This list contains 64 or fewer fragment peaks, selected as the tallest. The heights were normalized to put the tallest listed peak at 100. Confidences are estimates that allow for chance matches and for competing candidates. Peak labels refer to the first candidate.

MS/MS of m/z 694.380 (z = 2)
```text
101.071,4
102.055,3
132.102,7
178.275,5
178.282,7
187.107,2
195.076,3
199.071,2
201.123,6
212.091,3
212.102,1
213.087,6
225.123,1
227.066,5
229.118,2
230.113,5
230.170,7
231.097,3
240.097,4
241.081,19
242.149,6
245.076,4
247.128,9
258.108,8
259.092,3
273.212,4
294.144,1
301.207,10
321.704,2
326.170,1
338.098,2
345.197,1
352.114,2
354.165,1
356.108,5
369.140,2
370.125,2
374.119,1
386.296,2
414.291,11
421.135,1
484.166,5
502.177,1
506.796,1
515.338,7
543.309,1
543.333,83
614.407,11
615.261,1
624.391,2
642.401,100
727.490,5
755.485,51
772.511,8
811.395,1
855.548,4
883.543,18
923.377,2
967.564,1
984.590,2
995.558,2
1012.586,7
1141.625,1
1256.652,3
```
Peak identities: 132.102: y1, 247.128: y2, 301.207: b1, 414.291: b2, 543.333: b3, 642.401: b4, 755.485: b5, 883.543: b6, 1012.586: b7, 1141.625: b8, 1256.652: b9, 229.118: y2-H2O, 615.261: y5-H2O, 624.391: b4-H2O, 995.558: b7-NH3, 273.212: a1, 386.296: a2, 515.338: a3, 614.407: a4, 727.490: a5, 855.548: a6, 984.590: a7, 227.066: internal ED-H2O, 230.113: internal QE-CO, 231.097: internal EE-CO, 240.097: internal QE-H2O, 241.081: internal EE-H2O, 242.149: internal LQ, 245.076: internal ED, 258.108: internal QE, 259.092: internal EE, 356.108: internal EED-H2O, 374.119: internal EED, 502.177: internal QEED, 101.071: imm. Q, 102.055: imm. E, 230.170: whole tag
Candidate: (tmt)-ALEVLQEEDL
Posterior probability: 99%
Mods: a TMT 6/10/11-plex tag on the N-terminus | Chemical formula: C58[13C]4H103N12[15N]O22 | Monoisotopic mass: 1386.7445 Da | Matched intensity: 85% | Measured neutral mass: 1386.745 Da | Termini: one end was not made by the enzyme

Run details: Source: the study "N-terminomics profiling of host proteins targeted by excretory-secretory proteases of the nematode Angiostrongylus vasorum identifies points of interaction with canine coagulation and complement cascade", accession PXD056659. Species in the dataset: Canis lupus familiaris and Angiostrongylus vasorum. The protease used was trypsin. Instrument: Orbitrap Fusion Lumos, HCD.